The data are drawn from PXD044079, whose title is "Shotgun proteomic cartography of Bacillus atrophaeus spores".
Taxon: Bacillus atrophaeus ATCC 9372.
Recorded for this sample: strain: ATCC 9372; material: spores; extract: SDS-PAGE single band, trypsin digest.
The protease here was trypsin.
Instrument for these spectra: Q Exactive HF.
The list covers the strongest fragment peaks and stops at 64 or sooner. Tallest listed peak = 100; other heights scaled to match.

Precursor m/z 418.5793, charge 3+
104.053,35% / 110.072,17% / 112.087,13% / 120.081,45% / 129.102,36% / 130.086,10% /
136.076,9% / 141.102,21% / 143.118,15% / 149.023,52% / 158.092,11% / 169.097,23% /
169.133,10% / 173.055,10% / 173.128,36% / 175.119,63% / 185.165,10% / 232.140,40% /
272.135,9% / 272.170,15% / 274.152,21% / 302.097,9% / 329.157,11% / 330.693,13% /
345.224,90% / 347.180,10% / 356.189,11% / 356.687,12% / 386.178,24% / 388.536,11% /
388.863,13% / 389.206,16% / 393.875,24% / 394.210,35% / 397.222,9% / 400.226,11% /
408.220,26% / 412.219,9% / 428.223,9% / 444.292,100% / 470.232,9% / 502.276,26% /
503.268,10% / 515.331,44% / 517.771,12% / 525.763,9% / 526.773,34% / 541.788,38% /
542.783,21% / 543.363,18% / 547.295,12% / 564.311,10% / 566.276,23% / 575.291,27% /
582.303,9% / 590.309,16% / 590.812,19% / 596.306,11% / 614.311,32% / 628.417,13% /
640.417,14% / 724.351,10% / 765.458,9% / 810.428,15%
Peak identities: y1 at 175.119, y2 at 232.140, y3 at 345.224, y4 at 444.292, y5 at 543.363, y6 at 640.417, b2 at 173.055, b3 at 302.097, b6 at 614.311, b7(2+) at 356.189, b8 at 810.428, y1-NH3 at 158.092, b6-H2O at 596.306, b7-H2O(2+) at 347.180, immonium R-NH3 at 112.087
Best hit: N[Deamidated]GELKAPVVIGR, 0.98
PTMs: deamidation on N1 | Chemical formula: C55H96N16O17 | Calculated monoisotopic mass: 1252.7139 Da | Matched intensity: 32% | Taxon: Bacillus atrophaeus | Observed mass: 1252.716 Da